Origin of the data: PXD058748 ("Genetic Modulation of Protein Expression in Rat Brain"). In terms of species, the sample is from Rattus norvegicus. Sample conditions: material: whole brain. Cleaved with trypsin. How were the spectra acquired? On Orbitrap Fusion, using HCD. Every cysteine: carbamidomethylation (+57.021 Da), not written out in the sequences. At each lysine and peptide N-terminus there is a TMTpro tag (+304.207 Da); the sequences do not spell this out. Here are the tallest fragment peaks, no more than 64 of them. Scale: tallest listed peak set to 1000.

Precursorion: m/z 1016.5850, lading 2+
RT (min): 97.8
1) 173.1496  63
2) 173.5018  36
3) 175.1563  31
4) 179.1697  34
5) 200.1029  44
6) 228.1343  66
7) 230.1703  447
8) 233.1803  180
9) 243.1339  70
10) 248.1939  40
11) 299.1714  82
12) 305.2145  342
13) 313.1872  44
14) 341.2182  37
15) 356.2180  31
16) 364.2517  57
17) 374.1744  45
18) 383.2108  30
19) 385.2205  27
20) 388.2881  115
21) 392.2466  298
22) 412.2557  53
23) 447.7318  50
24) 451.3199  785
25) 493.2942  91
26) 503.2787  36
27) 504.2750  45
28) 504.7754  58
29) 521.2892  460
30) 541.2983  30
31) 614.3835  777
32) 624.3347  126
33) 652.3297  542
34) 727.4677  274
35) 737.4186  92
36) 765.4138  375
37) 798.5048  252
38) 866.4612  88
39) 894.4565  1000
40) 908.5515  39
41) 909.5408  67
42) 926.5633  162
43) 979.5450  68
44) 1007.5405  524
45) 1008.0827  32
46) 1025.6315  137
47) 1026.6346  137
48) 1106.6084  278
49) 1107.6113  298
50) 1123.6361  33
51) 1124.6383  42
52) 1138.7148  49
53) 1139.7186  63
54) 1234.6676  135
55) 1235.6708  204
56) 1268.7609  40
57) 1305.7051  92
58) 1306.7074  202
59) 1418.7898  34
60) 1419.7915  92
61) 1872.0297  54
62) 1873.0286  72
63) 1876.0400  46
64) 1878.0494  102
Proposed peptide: SEMLEIVQAIYK
ID confidence: very high, 99%
Bond coverage: 11 of 11
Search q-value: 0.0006
From protein: Hippocalcin-like protein 1 (Hpcal1, P62749)
Protein positions: 119-130
Species: Rattus norvegicus
Observed mass: 2031.155 Da
Order taken from the database: none
Peak assignments: b5 at 894.46, y1 at 451.32, y2 at 614.38, b3 at 652.33, b6 at 1007.54, b2 at 521.29, b4 at 765.41, tag ion at 305.21, b1 at 392.25, b7 13C at 1107.61, b7 at 1106.61, y3 at 727.47, y4 at 798.50, b8 13C at 1235.67, y5 at 926.56, y6 13C at 1026.63, y6 at 1025.63, b8 at 1234.67, a3 at 624.33, a4 at 737.42, b9 at 1305.71, a2 at 493.29, a5 at 866.46, internal VQA at 299.17, internal LE at 243.13, a6 at 979.55, y5-NH3 at 909.54, internal VQ at 228.13, y7 13C at 1139.72, a1 at 364.25, internal IVQA at 412.26, y7 at 1138.71, internal EML at 374.17, internal QAI at 313.19, internal QA at 200.10, internal IVQ at 341.22, b2-H2O at 503.28, b10 at 1418.79, internal LEI at 356.22